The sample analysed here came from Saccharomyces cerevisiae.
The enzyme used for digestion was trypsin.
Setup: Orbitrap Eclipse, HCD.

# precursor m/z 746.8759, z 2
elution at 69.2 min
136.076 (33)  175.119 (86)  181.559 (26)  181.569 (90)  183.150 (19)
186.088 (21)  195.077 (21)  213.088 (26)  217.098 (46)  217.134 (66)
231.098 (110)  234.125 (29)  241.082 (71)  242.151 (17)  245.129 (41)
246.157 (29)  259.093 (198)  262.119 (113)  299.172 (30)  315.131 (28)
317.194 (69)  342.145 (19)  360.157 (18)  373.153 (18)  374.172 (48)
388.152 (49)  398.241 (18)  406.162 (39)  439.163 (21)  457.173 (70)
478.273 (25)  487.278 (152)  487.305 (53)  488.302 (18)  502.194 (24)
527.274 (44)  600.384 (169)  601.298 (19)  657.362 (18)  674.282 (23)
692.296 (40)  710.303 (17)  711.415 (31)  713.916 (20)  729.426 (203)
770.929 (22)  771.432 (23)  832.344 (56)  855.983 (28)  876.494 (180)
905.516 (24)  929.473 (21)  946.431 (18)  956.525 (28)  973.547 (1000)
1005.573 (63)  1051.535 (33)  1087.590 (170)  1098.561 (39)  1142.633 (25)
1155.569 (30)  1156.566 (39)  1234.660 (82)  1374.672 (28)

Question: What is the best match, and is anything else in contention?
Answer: EEFNPFEIK(ac)AAR (confidence 99%)

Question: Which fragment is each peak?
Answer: y1 = 175.12 | int(PF-CO) = 217.13 | a2 = 231.10 | int(FN-CO) = 234.13 | b2-H2O = 241.08 | int(K(ac)A) = 242.15 | int(PF) = 245.13 | y2 = 246.16 | b2 = 259.09 | int(FN) = 262.12 | y3 = 317.19 | int(PFE) = 374.17 | b3-H2O = 388.15 | b3 = 406.16 | y8-H2O 2+ = 478.27 | y8 2+ = 487.28 | b4-H2O = 502.19 | y5 = 600.38 | int(PFEIK(ac)) = 657.36 | y6-H2O = 711.42 | y6 = 729.43 | y7 = 876.49 | y8-NH3 = 956.53 | y8 = 973.55 | y9 = 1087.59 | y10 = 1234.66
Another precursor seems to contribute: NALVIQSAANVPILPDDSQDR (3+, m/z 746.06): b2 = 186.09 | b3 = 299.17 | b4 = 398.24 | y7 = 832.34 | y10 = 1155.57